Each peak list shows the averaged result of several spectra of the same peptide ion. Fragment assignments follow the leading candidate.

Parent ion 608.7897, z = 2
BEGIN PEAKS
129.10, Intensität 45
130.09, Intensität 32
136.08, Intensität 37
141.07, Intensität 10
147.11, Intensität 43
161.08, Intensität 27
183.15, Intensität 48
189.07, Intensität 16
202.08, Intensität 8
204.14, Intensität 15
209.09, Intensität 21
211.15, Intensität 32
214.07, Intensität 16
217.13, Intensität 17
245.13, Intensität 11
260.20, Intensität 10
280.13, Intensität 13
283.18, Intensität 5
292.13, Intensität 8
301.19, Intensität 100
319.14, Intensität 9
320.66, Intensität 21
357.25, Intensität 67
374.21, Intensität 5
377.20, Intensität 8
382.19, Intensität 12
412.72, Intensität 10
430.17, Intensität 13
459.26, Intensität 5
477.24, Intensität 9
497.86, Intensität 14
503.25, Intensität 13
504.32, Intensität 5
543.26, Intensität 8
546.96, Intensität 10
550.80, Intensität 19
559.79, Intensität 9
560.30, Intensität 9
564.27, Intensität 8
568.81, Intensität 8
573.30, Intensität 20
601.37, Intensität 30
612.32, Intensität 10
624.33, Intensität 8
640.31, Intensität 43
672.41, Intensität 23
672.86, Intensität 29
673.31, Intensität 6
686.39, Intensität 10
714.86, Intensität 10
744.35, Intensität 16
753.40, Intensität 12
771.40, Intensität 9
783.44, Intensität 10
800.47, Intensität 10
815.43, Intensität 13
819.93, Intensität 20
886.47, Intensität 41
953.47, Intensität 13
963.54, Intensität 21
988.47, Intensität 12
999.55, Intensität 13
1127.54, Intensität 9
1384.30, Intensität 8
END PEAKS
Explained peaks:
147.11 → y1+ +K
204.14 → y2+ +G
301.19 → y3+ +P
459.26 → y5+ +GT
573.30 → y6+ +N
686.39 → y7+ +L
815.43 → y8+ +E
886.47 → y9+ +A
999.55 → y10+ +I
129.10 → y1-H2O+
130.09 → y1-NH3+
283.18 → y3-H2O+
Call: H[+79.9663]IAELNGTPGK
Estimated probability: 0.99
Modifications: phosphorylation on H1
Molecular formula: C49H82N15O19P
Monoisotopic mass: 1215.5649 Da
Protein: Enolase (eno, P0A6P9)
Protein positions: 133-143
Taxon: Escherichia coli
Order not shown by the fragments: G7-T8

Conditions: The sample was obtained from Escherichia coli. Fragmentation used: HCD.